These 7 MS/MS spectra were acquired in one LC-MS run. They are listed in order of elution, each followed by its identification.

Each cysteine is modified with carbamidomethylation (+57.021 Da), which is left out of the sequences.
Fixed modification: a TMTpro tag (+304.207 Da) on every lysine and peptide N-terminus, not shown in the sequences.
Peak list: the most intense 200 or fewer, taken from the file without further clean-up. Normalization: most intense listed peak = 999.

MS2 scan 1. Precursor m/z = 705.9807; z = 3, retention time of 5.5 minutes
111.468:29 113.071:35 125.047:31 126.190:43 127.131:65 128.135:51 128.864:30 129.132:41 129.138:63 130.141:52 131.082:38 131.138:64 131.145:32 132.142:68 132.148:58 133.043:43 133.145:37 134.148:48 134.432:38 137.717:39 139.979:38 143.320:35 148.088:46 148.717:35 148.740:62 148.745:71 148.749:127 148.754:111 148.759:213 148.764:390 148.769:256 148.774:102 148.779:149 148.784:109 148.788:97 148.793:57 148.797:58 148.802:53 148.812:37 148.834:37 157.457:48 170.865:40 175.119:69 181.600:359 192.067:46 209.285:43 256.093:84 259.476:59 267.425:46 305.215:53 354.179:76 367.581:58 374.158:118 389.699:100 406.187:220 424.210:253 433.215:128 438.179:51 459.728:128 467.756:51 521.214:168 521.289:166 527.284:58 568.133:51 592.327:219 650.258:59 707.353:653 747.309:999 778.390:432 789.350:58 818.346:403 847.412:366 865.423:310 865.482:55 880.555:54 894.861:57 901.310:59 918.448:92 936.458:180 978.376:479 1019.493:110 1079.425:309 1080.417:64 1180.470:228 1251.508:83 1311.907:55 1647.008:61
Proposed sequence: SEADASATTCAPEDCAR, probability 99%
Molecular formula: C76[13C]7H135N23[15N]2O35S2
Monoisotopic mass: 2114.9169 Da
Backbone bonds with an ion: 13 of 16
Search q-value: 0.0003
Ions assigned:
m/z 747.309: y(6)
m/z 978.376: y(8)
m/z 778.390: b(5)
m/z 818.346: y(7)
m/z 847.412: b(6)-H2O
m/z 865.423: b(6)
m/z 1079.425: y(9)
m/z 1180.470: y(10)
m/z 406.187: y(3)
m/z 592.327: b(3)
m/z 936.458: b(7)
m/z 521.214: y(4)
m/z 521.289: b(2)
m/z 374.158: y(6)^2
m/z 1019.493: b(8)-H2O
m/z 918.448: b(7)-H2O
m/z 1251.508: y(11)
m/z 175.119: y(1)
m/z 132.142: reporter
m/z 127.131: reporter
m/z 131.138: reporter
m/z 129.138: reporter
m/z 650.258: y(5)
m/z 132.148: reporter
m/z 305.215: whole tag
m/z 130.141: reporter
m/z 128.135: reporter
m/z 134.148: reporter
m/z 133.043: C(cam) immonium
m/z 129.132: reporter
m/z 133.145: reporter
m/z 131.145: reporter

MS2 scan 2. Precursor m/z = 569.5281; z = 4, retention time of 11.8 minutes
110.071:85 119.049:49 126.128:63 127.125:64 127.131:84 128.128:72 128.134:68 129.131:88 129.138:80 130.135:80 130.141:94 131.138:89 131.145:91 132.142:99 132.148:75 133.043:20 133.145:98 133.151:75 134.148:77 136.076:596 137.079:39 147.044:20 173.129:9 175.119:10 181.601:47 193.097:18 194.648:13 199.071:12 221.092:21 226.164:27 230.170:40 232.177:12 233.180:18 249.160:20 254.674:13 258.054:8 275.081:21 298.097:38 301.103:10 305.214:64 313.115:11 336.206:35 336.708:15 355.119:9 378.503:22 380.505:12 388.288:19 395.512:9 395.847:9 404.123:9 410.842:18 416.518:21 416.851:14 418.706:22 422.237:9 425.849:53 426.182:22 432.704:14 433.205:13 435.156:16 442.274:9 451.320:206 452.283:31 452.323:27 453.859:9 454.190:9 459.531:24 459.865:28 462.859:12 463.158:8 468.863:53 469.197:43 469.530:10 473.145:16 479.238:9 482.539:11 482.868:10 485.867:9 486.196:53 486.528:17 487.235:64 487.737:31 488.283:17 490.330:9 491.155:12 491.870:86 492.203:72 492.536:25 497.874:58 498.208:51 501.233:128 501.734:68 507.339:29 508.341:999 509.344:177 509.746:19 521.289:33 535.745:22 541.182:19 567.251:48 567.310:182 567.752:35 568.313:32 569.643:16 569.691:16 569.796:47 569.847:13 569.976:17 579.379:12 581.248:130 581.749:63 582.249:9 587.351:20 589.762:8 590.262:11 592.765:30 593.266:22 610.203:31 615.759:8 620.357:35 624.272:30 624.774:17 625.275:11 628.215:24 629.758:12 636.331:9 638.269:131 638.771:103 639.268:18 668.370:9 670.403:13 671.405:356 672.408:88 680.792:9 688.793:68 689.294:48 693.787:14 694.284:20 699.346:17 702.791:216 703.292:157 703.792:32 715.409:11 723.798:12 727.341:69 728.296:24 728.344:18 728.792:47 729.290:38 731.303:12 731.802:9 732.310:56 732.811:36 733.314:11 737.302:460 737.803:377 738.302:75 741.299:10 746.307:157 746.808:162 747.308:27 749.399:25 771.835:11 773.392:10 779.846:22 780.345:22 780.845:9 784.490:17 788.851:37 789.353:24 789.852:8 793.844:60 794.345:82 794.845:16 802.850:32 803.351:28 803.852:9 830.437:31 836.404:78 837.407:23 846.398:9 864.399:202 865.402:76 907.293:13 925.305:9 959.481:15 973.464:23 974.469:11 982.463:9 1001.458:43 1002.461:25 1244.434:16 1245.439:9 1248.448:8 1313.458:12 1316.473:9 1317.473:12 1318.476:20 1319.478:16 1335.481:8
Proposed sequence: FDCHHCNESLYGK, probability 99%
Molecular formula: C86[13C]14H149N23[15N]4O29S2
Monoisotopic mass: 2274.0807 Da
Backbone bonds with an ion: 12 of 12
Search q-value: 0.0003
Ions assigned:
m/z 508.341: y(2)
m/z 136.076: Y immonium
m/z 737.302: b(9)-H2O^2
m/z 737.803: b(9)-H2O^2 M+1
m/z 671.405: y(3)
m/z 702.791: b(8)^2
m/z 451.320: y(1)
m/z 864.399: b(4)
m/z 567.310: b(2)
m/z 509.344: y(2) M+1
m/z 746.808: b(9)^2 M+1
m/z 703.292: b(8)^2 M+1
m/z 746.307: b(9)^2
m/z 638.269: b(7)^2
m/z 581.248: b(6)^2
m/z 501.233: b(5)^2
m/z 638.771: b(7)^2 M+1
m/z 132.142: reporter
m/z 133.145: reporter
m/z 130.141: reporter
m/z 131.145: reporter
m/z 131.138: reporter
m/z 672.408: y(3) M+1
m/z 129.131: reporter
m/z 110.071: H immonium
m/z 127.131: reporter
m/z 794.345: b(10)-H2O^2 M+1
m/z 130.135: reporter
m/z 129.138: reporter
m/z 836.404: a(4)
m/z 134.148: reporter
m/z 865.402: b(4) M+1
m/z 738.302: b(9)-H2O^2 M+2
m/z 132.148: reporter
m/z 133.151: reporter
m/z 128.128: reporter
m/z 727.341: b(3)
m/z 128.134: reporter
m/z 501.734: b(5)^2 M+1
m/z 305.214: whole tag
m/z 127.125: reporter
m/z 581.749: b(6)^2 M+1
m/z 126.128: reporter
m/z 793.844: b(10)-H2O^2
m/z 497.874: b(9)^3
m/z 468.863: b(8)^3
m/z 425.849: b(7)^3
m/z 498.208: b(9)^3 M+1
m/z 469.197: b(8)^3 M+1
m/z 1001.458: b(5)
m/z 137.079: Y immonium M+1
m/z 298.097: internal CH
m/z 336.206: y(3)^2
m/z 802.850: b(10)^2
m/z 703.792: b(8)^2 M+2
m/z 568.313: b(2) M+1
m/z 452.283: b(1)
m/z 803.351: b(10)^2 M+1
m/z 747.308: b(9)^2 M+2
m/z 226.164: y(1)^2
m/z 452.323: y(1) M+1
m/z 1002.461: b(5) M+1
m/z 973.464: a(5)
m/z 837.407: a(4) M+1
m/z 426.182: b(7)^3 M+1
m/z 221.092: internal YG
m/z 275.081: internal CN
m/z 694.284: b(8)-NH3^2
m/z 133.043: C(cam) immonium
m/z 541.182: internal HCNE
m/z 639.268: b(7)^2 M+2
m/z 728.344: b(3) M+1
m/z 193.097: internal YG-CO
m/z 699.346: a(3)
m/z 784.490: y(4)
m/z 435.156: internal CHH
m/z 794.845: b(10)-H2O^2 M+2
m/z 336.708: y(3)^2 M+1
m/z 693.787: b(8)-H2O^2
m/z 432.704: b(4)^2
m/z 254.674: y(2)^2
m/z 433.205: b(4)^2 M+1
m/z 491.155: internal CNES
m/z 629.758: b(7)-NH3^2
m/z 974.469: a(5) M+1
m/z 469.530: b(8)^3 M+2
m/z 490.330: y(2)-H2O
m/z 404.123: internal CNE
m/z 803.852: b(10)^2 M+2
m/z 582.249: b(6)^2 M+2

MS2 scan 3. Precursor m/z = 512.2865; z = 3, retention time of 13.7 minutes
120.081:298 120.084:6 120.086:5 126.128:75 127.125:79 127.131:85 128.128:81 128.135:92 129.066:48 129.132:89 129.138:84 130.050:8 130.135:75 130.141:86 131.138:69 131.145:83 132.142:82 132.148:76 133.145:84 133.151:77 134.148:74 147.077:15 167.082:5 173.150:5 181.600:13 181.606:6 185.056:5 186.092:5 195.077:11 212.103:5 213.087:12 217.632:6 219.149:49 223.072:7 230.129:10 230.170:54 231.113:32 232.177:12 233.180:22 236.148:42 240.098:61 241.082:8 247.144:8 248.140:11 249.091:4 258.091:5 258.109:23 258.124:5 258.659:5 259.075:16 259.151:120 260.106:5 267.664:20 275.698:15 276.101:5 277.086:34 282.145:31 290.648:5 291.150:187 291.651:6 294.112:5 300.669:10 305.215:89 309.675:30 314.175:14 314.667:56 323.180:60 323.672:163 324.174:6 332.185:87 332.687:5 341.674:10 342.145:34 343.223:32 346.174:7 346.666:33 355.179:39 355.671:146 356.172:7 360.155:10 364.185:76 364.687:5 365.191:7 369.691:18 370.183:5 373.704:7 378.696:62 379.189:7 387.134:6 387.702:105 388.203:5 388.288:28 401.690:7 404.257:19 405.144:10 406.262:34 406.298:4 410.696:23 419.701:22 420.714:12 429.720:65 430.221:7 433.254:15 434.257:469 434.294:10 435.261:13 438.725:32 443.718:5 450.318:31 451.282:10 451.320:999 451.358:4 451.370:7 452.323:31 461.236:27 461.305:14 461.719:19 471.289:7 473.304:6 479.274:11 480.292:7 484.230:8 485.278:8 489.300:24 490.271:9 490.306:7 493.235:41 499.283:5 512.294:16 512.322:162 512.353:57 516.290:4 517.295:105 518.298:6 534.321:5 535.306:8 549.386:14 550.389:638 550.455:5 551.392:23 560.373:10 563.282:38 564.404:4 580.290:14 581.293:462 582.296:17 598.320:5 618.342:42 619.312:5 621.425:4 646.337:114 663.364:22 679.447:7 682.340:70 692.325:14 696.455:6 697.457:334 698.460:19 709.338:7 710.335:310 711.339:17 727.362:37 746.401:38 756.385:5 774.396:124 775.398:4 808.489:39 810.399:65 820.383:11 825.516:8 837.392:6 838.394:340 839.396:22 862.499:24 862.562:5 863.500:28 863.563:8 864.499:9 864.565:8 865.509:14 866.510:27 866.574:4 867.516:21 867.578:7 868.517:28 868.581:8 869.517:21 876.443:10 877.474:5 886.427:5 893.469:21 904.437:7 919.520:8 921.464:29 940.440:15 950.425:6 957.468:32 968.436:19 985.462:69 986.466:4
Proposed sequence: EM[+15.9949]EQFVK, probability 99%
Molecular formula: C56[13C]14H113N11[15N]4O20S
Monoisotopic mass: 1533.8358 Da
Backbone bonds with an ion: 6 of 6
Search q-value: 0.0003
Ions assigned:
m/z 451.320: y(1)
m/z 550.389: y(2)
m/z 434.257: b(1)
m/z 581.293: b(2)
m/z 838.394: b(4)
m/z 697.457: y(3)
m/z 710.335: b(3)
m/z 120.081: F immonium
m/z 774.396: b(4)-CH4SO
m/z 646.337: b(3)-CH4SO
m/z 517.295: b(2)-CH4SO
m/z 128.135: reporter
m/z 129.132: reporter
m/z 305.215: whole tag
m/z 130.141: reporter
m/z 127.131: reporter
m/z 133.145: reporter
m/z 129.138: reporter
m/z 131.145: reporter
m/z 132.142: reporter
m/z 128.128: reporter
m/z 127.125: reporter
m/z 133.151: reporter
m/z 132.148: reporter
m/z 130.135: reporter
m/z 126.128: reporter
m/z 134.148: reporter
m/z 682.340: a(3)
m/z 985.462: b(5)
m/z 131.138: reporter
m/z 810.399: a(4)
m/z 240.098: internal EQ-H2O
m/z 219.149: internal FV-CO
m/z 808.489: y(4)-NH3
m/z 563.282: b(2)-H2O
m/z 277.086: internal M[+15.9949]E
m/z 406.262: a(1)
m/z 957.468: a(5)
m/z 452.323: y(1) M+1
m/z 921.464: b(5)-CH4SO
m/z 258.109: internal EQ
m/z 551.392: y(2) M+1
m/z 839.396: b(4) M+1
m/z 968.436: b(5)-NH3
m/z 698.460: y(3) M+1
m/z 582.296: b(2) M+1
m/z 711.339: b(3) M+1
m/z 259.075: internal M[+15.9949]E-H2O
m/z 275.698: y(2)^2
m/z 692.325: b(3)-H2O
m/z 435.261: b(1) M+1
m/z 820.383: b(4)-H2O
m/z 434.294: y(1)-NH3
m/z 405.144: internal M[+15.9949]EQ
m/z 247.144: internal FV
m/z 825.516: y(4)
m/z 679.447: y(3)-H2O
m/z 518.298: b(2)-CH4SO M+1
m/z 387.134: internal M[+15.9949]EQ-H2O
m/z 249.091: internal M[+15.9949]E-CO
m/z 986.466: b(5) M+1
m/z 775.398: b(4)-CH4SO M+1

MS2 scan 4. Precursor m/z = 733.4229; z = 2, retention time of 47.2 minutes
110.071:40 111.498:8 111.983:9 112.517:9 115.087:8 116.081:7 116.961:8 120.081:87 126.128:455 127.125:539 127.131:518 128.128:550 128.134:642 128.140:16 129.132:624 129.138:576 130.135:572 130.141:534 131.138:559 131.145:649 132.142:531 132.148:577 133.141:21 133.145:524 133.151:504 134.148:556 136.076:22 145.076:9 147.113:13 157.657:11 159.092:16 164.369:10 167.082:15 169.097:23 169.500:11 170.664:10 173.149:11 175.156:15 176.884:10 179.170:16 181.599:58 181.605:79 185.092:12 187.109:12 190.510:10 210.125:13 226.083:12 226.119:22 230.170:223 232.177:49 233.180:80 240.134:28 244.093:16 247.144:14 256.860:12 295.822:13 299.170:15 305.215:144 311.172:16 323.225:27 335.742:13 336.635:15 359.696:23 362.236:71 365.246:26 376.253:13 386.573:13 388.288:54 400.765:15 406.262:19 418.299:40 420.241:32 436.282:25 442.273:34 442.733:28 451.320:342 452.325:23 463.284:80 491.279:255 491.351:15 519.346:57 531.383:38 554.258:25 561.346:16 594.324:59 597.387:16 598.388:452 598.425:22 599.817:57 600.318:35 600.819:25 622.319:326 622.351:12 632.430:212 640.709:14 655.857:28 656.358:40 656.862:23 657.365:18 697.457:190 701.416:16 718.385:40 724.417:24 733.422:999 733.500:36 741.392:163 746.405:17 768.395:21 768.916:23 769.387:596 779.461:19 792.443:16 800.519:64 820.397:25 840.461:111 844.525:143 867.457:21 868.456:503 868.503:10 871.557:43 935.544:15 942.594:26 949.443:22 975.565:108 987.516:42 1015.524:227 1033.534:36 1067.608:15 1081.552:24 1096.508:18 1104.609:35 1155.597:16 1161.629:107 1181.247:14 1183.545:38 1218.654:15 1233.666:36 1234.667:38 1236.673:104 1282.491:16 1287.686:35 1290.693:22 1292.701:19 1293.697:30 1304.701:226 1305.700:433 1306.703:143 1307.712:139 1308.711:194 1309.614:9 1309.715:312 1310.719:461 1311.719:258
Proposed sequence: GEMFVFK, probability 99%
Molecular formula: C57[13C]14H110N10[15N]4O16S
Monoisotopic mass: 1464.8296 Da
Backbone bonds with an ion: 6 of 6
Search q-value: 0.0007
Ions assigned:
m/z 733.422: p^2
m/z 131.145: reporter
m/z 128.134: reporter
m/z 129.132: reporter
m/z 769.387: b(4)
m/z 132.148: reporter
m/z 129.138: reporter
m/z 130.135: reporter
m/z 131.138: reporter
m/z 134.148: reporter
m/z 128.128: reporter
m/z 127.125: reporter
m/z 130.141: reporter
m/z 132.142: reporter
m/z 133.145: reporter
m/z 127.131: reporter
m/z 133.151: reporter
m/z 868.456: b(5)
m/z 126.128: reporter
m/z 598.388: y(2)
m/z 451.320: y(1)
m/z 622.319: b(3)
m/z 491.279: b(2)
m/z 1015.524: b(6)
m/z 697.457: y(3)
m/z 741.392: a(4)
m/z 305.215: whole tag
m/z 844.525: y(4)
m/z 840.461: a(5)
m/z 975.565: y(5)
m/z 120.081: F immonium
m/z 463.284: a(2)
m/z 362.236: b(1)
m/z 594.324: a(3)
m/z 1104.609: y(6)
m/z 724.417: p-H2O^2
m/z 452.325: y(1) M+1
m/z 133.141: reporter
m/z 128.140: reporter
m/z 247.144: internal FV

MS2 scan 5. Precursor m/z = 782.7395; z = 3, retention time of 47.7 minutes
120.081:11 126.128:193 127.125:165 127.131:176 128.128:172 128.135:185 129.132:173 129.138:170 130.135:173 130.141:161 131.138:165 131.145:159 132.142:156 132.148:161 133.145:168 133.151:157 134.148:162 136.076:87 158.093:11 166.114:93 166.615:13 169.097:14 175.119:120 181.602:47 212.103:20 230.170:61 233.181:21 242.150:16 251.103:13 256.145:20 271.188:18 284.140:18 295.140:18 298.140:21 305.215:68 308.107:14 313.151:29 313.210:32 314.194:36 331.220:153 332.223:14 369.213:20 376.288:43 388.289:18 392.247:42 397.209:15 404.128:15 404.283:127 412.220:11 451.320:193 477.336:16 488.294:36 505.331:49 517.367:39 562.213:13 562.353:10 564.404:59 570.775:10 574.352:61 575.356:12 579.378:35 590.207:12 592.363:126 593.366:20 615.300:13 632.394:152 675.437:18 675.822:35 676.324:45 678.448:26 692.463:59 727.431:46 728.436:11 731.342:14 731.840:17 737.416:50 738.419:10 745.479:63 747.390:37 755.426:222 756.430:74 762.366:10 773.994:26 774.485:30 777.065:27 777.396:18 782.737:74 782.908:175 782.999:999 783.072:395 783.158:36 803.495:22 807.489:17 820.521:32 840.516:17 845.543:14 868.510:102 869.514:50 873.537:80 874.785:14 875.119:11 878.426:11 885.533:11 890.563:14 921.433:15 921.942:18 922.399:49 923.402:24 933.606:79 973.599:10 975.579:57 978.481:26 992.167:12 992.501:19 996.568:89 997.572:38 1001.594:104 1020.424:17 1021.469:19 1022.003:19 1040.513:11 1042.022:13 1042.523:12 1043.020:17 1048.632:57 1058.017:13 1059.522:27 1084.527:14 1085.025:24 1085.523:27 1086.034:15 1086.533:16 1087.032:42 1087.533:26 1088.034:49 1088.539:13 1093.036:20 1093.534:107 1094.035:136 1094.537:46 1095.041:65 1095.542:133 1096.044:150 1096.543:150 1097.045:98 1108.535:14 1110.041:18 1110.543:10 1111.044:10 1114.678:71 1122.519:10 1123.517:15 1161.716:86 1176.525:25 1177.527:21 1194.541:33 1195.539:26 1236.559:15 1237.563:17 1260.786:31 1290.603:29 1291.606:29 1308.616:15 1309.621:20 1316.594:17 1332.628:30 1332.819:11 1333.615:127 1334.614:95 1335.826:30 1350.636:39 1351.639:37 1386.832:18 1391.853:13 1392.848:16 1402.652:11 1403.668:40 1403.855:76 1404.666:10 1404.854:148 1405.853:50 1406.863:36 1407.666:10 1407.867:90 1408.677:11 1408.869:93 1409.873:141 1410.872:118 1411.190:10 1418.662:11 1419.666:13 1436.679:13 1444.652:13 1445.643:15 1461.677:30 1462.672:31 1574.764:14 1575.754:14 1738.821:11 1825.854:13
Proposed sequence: SISYIQPNTVCFWDRR, probability 99%
Molecular formula: C99[13C]7H161N27[15N]2O29S
Monoisotopic mass: 2345.1911 Da
Backbone bonds with an ion: 8 of 15
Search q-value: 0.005
Ions assigned:
m/z 755.426: b(4)
m/z 126.128: reporter
m/z 128.135: reporter
m/z 127.131: reporter
m/z 129.132: reporter
m/z 130.135: reporter
m/z 128.128: reporter
m/z 129.138: reporter
m/z 133.145: reporter
m/z 127.125: reporter
m/z 131.138: reporter
m/z 134.148: reporter
m/z 130.141: reporter
m/z 132.148: reporter
m/z 131.145: reporter
m/z 133.151: reporter
m/z 132.142: reporter
m/z 331.220: y(2)
m/z 1333.615: y(10)-NH3
m/z 592.363: b(3)
m/z 175.119: y(1)
m/z 868.510: b(5)
m/z 1334.614: y(10)-NH3 M+1
m/z 166.114: y(2)^2
m/z 996.568: b(6)
m/z 136.076: Y immonium
m/z 782.737: p^3
m/z 756.430: b(4) M+1
m/z 305.215: whole tag
m/z 574.352: b(3)-H2O
m/z 869.514: b(5) M+1
m/z 737.416: b(4)-H2O
m/z 505.331: b(2)
m/z 922.399: y(6)-NH3
m/z 727.431: a(4)
m/z 676.324: y(10)^2 M+1
m/z 392.247: b(1)
m/z 1350.636: y(10)
m/z 997.572: b(6) M+1
m/z 1351.639: y(10) M+1
m/z 314.194: y(2)-NH3
m/z 675.822: y(10)^2
m/z 313.210: y(2)-H2O
m/z 1462.672: y(11)-NH3 M+1
m/z 1332.628: y(10)-H2O
m/z 1461.677: y(11)-NH3
m/z 313.151: internal PNT
m/z 777.065: p-NH3^3
m/z 923.402: y(6)-NH3 M+1
m/z 593.366: b(3) M+1
m/z 1021.469: y(7)-NH3
m/z 777.396: p-NH3^3 M+1
m/z 295.140: internal PNT-H2O
m/z 840.516: a(5)
m/z 1237.563: y(9)-NH3 M+1
m/z 731.840: y(11)-NH3^2 M+1
m/z 477.336: a(2)
m/z 1236.559: y(9)-NH3
m/z 332.223: y(2) M+1
m/z 1575.754: y(12)-NH3 M+1
m/z 1574.764: y(12)-NH3
m/z 731.342: y(11)-NH3^2
m/z 166.615: y(2)^2 M+1
m/z 615.300: y(4)-NH3
m/z 575.356: b(3)-H2O M+1
m/z 120.081: F immonium
m/z 728.436: a(4) M+1
m/z 158.093: y(1)-NH3
m/z 412.220: internal PNTV
m/z 762.366: y(5)-NH3
m/z 738.419: b(4)-H2O M+1
m/z 1122.519: y(8)-NH3

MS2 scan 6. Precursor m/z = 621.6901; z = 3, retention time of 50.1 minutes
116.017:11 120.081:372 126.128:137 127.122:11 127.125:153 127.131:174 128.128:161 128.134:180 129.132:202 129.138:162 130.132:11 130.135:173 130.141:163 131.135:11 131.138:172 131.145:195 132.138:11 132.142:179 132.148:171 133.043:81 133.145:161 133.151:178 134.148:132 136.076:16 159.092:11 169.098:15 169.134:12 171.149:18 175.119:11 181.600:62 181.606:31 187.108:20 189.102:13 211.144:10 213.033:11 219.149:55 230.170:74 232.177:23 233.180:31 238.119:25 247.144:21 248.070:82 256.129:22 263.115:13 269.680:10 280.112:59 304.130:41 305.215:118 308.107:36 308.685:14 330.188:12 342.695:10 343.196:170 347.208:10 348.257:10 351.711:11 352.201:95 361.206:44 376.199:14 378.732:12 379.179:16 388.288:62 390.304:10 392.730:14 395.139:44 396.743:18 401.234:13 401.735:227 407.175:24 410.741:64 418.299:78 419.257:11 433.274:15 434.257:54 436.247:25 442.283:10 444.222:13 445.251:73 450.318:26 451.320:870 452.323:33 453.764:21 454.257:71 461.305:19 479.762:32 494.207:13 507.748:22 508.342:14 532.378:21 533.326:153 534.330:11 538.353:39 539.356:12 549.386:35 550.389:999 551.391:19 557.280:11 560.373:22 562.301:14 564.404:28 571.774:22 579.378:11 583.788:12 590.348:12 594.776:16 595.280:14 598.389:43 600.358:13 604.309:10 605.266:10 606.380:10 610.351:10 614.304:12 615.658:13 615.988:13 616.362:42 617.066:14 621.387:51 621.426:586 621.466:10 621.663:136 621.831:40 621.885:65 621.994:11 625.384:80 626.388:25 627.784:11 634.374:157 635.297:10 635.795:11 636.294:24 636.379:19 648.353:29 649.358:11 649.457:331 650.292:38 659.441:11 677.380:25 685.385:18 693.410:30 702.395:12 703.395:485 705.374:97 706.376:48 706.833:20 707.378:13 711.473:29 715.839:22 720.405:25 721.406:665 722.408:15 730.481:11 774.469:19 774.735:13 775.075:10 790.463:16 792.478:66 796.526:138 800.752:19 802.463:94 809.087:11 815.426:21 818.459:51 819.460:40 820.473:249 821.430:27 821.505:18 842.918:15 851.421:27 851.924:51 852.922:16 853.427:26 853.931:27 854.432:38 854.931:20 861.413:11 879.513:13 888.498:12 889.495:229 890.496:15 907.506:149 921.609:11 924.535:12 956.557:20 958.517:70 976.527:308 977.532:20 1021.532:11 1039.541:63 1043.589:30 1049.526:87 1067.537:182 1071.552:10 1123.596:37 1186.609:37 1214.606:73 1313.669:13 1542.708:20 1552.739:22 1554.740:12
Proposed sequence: LDTSVSCFVVK, probability 99%
Molecular formula: C71[13C]14H141N15[15N]4O24S
Monoisotopic mass: 1862.0469 Da
Backbone bonds with an ion: 10 of 10
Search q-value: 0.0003
Ions assigned:
m/z 550.389: y(2)
m/z 451.320: y(1)
m/z 721.406: b(4)
m/z 703.395: b(4)-H2O
m/z 120.081: F immonium
m/z 649.457: y(3)
m/z 820.473: b(5)
m/z 889.495: b(6)-H2O
m/z 129.132: reporter
m/z 131.145: reporter
m/z 1067.537: b(7)
m/z 128.134: reporter
m/z 132.142: reporter
m/z 133.151: reporter
m/z 127.131: reporter
m/z 130.135: reporter
m/z 131.138: reporter
m/z 132.148: reporter
m/z 130.141: reporter
m/z 129.138: reporter
m/z 128.128: reporter
m/z 133.145: reporter
m/z 634.374: b(3)
m/z 127.125: reporter
m/z 533.326: b(2)
m/z 907.506: b(6)
m/z 796.526: y(4)
m/z 126.128: reporter
m/z 134.148: reporter
m/z 305.215: whole tag
m/z 802.463: b(5)-H2O
m/z 1049.526: b(7)-H2O
m/z 248.070: internal SC
m/z 133.043: C(cam) immonium
m/z 418.299: b(1)
m/z 1214.606: b(8)
m/z 792.478: a(5)
m/z 1039.541: a(7)
m/z 280.112: internal CF-CO
m/z 219.149: internal FV-CO
m/z 395.139: internal SCF
m/z 616.362: b(3)-H2O
m/z 1186.609: a(8)
m/z 308.107: internal CF
m/z 452.323: y(1) M+1
m/z 1043.589: y(6)
m/z 693.410: a(4)
m/z 407.175: internal CFV
m/z 532.378: y(2)-H2O
m/z 247.144: internal FV
m/z 956.557: y(5)
m/z 187.108: internal SV
m/z 551.391: y(2) M+1
m/z 722.408: b(4) M+1
m/z 169.098: internal SV-H2O
m/z 890.496: b(6)-H2O M+1
m/z 1313.669: b(9)
m/z 879.513: a(6)
m/z 494.207: internal VSCF
m/z 127.122: reporter
m/z 131.135: reporter
m/z 132.138: reporter
m/z 534.330: b(2) M+1
m/z 130.132: reporter
m/z 390.304: a(1)
m/z 606.380: a(3)

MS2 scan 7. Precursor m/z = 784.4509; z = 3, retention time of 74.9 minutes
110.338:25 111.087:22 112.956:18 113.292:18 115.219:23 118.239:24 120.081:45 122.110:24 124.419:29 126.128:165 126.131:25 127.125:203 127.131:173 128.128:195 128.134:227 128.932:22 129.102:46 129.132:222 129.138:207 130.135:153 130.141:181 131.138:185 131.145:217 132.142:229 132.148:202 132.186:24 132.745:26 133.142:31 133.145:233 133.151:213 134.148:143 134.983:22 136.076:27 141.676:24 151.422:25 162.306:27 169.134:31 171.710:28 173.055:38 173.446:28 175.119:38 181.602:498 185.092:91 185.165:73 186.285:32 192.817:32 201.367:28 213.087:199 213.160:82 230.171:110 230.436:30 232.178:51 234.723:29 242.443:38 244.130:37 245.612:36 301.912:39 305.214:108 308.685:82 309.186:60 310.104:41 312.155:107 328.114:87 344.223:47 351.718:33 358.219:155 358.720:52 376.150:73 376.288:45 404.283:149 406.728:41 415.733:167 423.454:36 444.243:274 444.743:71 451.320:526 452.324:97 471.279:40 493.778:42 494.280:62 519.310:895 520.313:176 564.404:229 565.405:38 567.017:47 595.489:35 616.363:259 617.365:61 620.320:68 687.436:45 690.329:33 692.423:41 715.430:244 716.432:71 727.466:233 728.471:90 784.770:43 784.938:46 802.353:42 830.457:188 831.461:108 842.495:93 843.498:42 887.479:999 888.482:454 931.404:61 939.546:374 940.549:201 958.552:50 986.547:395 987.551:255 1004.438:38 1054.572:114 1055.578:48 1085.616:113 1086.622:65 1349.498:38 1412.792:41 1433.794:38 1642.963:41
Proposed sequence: VDPVDGVVLVDPDYLK, probability 99%
Molecular formula: C96[13C]14H177N19[15N]4O32
Monoisotopic mass: 2350.3281 Da
Backbone bonds with an ion: 14 of 15
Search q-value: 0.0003
Ions assigned:
m/z 887.479: b(6)
m/z 519.310: b(2)
m/z 451.320: y(1)
m/z 888.482: b(6) M+1
m/z 986.547: b(7)
m/z 939.546: y(5)
m/z 616.363: b(3)
m/z 987.551: b(7) M+1
m/z 715.430: b(4)
m/z 133.145: reporter
m/z 727.466: y(3)
m/z 564.404: y(2)
m/z 132.142: reporter
m/z 128.134: reporter
m/z 129.132: reporter
m/z 131.145: reporter
m/z 133.151: reporter
m/z 129.138: reporter
m/z 127.125: reporter
m/z 132.148: reporter
m/z 940.549: y(5) M+1
m/z 213.087: internal DP
m/z 128.128: reporter
m/z 830.457: b(5)
m/z 131.138: reporter
m/z 130.141: reporter
m/z 520.313: b(2) M+1
m/z 127.131: reporter
m/z 126.128: reporter
m/z 130.135: reporter
m/z 404.283: b(1)
m/z 134.148: reporter
m/z 1054.572: y(6)
m/z 1085.616: b(8)
m/z 831.461: b(5) M+1
m/z 305.214: whole tag
m/z 312.155: internal DPV
m/z 452.324: y(1) M+1
m/z 842.495: y(4)
m/z 185.092: internal DP-CO
m/z 728.471: y(3) M+1
m/z 328.114: internal DPD
m/z 213.160: internal VL
m/z 376.150: internal PDY
m/z 185.165: internal VL-CO
m/z 716.432: b(4) M+1
m/z 1086.622: b(8) M+1
m/z 617.365: b(3) M+1
m/z 958.552: a(7)
m/z 1055.578: y(6) M+1
m/z 376.288: a(1)
m/z 687.436: a(4)
m/z 843.498: y(4) M+1
m/z 1412.792: b(11)
m/z 173.055: internal DG
m/z 565.405: y(2) M+1
m/z 133.142: reporter
m/z 136.076: Y immonium
m/z 126.131: reporter

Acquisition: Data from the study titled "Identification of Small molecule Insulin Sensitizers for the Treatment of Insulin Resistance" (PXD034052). Source species: Mus musculus. Experimental condition: multiplex: pooled TMTpro-16plex channels of mixed experimental conditions. The digesting enzyme was trypsin. The spectra come from Orbitrap Eclipse, and fragmentation was by HCD.